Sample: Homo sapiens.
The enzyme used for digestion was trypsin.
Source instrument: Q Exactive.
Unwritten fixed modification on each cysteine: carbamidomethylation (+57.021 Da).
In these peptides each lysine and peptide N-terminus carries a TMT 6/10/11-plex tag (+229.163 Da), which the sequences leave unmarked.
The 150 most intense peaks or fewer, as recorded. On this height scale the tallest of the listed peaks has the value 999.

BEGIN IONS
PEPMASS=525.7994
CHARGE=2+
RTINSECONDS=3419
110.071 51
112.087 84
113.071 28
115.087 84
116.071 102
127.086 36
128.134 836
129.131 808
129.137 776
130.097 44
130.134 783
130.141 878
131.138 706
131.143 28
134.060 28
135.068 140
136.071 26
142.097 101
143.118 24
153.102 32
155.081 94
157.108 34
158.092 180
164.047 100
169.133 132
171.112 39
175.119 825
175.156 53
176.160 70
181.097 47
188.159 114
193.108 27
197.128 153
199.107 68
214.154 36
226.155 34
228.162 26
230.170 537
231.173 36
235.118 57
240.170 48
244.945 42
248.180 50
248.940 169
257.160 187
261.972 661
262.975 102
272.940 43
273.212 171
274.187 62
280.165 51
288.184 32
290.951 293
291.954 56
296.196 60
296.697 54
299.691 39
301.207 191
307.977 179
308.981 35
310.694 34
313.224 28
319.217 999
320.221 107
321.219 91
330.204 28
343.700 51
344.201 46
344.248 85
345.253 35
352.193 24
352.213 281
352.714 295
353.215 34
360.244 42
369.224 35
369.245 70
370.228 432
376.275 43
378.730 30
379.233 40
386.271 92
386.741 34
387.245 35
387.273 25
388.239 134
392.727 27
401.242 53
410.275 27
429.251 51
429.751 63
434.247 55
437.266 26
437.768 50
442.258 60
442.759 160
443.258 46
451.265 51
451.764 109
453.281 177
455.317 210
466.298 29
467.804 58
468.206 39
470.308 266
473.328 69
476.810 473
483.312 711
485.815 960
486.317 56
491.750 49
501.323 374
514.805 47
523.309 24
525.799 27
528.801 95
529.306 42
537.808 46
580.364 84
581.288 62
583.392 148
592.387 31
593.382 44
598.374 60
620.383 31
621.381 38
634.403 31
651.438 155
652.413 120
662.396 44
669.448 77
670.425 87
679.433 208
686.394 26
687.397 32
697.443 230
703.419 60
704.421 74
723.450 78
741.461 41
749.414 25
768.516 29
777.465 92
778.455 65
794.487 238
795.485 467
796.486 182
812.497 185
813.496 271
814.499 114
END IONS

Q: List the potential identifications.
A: AS[Phospho]LPVVR, 0.99

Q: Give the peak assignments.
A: 175.119 is y1, 274.187 is y2, 470.308 is y4, 583.392 is y5, 301.207 is b1, 468.206 is b2, 581.288 is b3, 157.108 is y1-H2O, 158.092 is y1-NH3, 257.160 is y2-NH3, 453.281 is y4-NH3, 652.413 is y6-H3PO4, 370.228 is b2-H3PO4, 483.312 is b3-H3PO4, 580.364 is b4-H3PO4, 679.433 is b5-H3PO4, 273.212 is a1, 476.810 is precursor-H3PO4^2, 525.799 is precursor^2, 296.196 is int(PVV), 112.087 is immonium R-NH3, 230.170 is intact tag, 128.134 is reporter ion, 129.131 is reporter ion, 129.137 is reporter ion, 130.134 is reporter ion, 130.141 is reporter ion, 131.138 is reporter ion, 131.143 is reporter ion, 231.173 is intact tag+i

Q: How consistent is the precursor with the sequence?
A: Calculation gives m/z 525.7991, hence an error of +0.5 ppm.

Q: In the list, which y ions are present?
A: y1, y2, y4 and y5.

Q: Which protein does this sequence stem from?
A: Sickle tail protein homolog (KIAA1217, Q5T5P2), residues 168 to 174.